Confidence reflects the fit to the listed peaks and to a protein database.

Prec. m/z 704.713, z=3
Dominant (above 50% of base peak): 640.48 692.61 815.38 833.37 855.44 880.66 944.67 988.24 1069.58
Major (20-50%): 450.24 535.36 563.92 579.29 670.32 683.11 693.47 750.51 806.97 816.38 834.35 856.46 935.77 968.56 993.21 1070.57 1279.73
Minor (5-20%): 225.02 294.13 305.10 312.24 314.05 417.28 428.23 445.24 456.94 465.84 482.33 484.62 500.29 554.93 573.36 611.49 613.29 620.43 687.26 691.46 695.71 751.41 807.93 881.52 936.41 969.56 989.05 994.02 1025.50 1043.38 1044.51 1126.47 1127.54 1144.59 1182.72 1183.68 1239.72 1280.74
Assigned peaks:
314.05 → y2 +ER[Label:13C(6)15N(4)]
450.24 → y3 +K[Label:13C(6)15N(2)]
579.29 → y4 +E
855.44 → y6 +YL
428.23 → y6 2+
968.56 → y7 +L
1069.58 → y8 +T
535.36 → y8 2+
1182.72 → y9 +I
1279.73 → y10 +P
640.48 → y10 2+
750.51 → y12 2+ +GY
806.97 → y13 2+ +I
880.66 → y14 2+ +F
944.67 → y15 2+ +Q
988.24 → y16 2+ +S
225.02 → b2 +HS
500.29 → b4 +QF
613.29 → b5 +I
670.32 → b6 +G
833.37 → b7 +Y
417.28 → b7 2+
465.84 → b8 2+ +P
1043.38 → b9 +I
1144.59 → b10 +T
815.38 → b7-H2O
456.94 → b8-H2O 2+
1025.50 → b9-H2O
563.92 → b10-H2O 2+
1239.72 → b11-H2O
620.43 → b11-H2O 2+
834.35 → b7 M+1
856.46 → y6 M+1
969.56 → y7 M+1
1070.57 → y8 M+1
1183.68 → y9 M+1
1280.74 → y10 M+1
Shortlist:
1. HSQFIGYPITLYLEK[Label:13C(6)15N(2)]ER[Label:13C(6)15N(4)] 0.50
2. HSQFLGYPITLYLEK[Label:13C(6)15N(2)]ER[Label:13C(6)15N(4)] 0.50
Precursor neutral mass: 2111.117 Da

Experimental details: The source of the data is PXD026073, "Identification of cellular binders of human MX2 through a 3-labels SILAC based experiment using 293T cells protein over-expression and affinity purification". Taxon: Homo sapiens. Sample details: strain: 293T; material: cell lysate; extract: streptavidin affinity purification. Proteolysis: trypsin. For these measurements the instrument was LTQ Orbitrap Velos. Fragment tolerance: 0.5 m/z.